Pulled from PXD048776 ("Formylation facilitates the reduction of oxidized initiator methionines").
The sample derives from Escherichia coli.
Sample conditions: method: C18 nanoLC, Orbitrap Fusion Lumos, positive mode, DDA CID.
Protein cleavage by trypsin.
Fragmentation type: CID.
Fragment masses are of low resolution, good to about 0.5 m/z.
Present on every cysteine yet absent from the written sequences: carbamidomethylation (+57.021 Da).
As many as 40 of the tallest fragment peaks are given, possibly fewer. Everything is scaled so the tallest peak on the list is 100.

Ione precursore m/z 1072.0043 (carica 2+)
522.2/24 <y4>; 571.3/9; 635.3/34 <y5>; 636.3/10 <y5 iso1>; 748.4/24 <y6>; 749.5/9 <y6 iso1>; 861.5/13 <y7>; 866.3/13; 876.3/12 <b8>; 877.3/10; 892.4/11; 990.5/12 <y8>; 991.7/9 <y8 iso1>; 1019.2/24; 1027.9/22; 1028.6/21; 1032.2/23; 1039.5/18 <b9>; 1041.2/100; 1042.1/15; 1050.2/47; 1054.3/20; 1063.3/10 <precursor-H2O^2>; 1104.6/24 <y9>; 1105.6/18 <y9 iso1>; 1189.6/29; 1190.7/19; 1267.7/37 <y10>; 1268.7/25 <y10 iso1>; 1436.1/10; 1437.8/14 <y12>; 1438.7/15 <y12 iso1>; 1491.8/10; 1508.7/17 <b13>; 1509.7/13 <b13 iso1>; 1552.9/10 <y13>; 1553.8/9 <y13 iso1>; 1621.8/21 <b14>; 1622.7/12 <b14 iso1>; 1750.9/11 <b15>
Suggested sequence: ADQEFDGLYNELLLEM(ox)AR, very high, 99%
Monoisotopic mass: 2141.9939 Da
Mass error: +0.1 ppm
Cleavages seen: 10 of 17
Protein: Polyphosphate kinase (ppk, P0A7B2)
Location: 87-104
Precursor neutral mass: 2141.994 Da
Residues the ladder does not order: A1-F5, G7-L8, M16-R18